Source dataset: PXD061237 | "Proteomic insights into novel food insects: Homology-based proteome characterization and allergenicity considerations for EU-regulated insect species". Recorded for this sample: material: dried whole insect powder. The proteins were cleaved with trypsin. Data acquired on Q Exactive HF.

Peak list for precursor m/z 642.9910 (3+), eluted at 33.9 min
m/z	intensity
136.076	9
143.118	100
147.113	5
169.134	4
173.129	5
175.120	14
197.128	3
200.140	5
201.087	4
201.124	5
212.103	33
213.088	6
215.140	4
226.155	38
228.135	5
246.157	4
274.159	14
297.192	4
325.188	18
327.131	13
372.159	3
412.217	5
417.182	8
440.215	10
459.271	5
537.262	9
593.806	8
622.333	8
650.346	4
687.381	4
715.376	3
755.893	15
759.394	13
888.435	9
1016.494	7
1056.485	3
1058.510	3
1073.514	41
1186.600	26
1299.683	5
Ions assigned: 175.120 [y1 +R] | 246.157 [y2 +A] | 459.271 [y4 +NV] | 622.333 [y5 +Y] | 759.394 [y6 +H] | 888.435 [y7 +E] | 1016.494 [y8 +Q] | 1073.514 [y9 +G] | 537.262 [y9(2+)] | 1186.600 [y10 +I] | 593.806 [y10(2+)] | 1299.683 [y11 +I] | 650.346 [y11(2+)] | 755.893 [y13(2+) +PN] | 417.182 [b3 +[+57.0215]-IMD] | 1056.485 [y9-NH3] | 143.118 [a1] | 274.159 [a2] | 200.140 [int(NI-CO)] | 212.103 [int(PN)] | 213.088 [int(DP)] | 228.135 [int(NI)] | 325.188 [int(PNI)] | 327.131 [int(DPN)] | 440.215 [int(DPNI)] | 136.076 [Y immonium]
Interpretation: [+57.0215]-IMDPNIIGQEHYNVAR, medium
Neutral mass: 1925.951 Da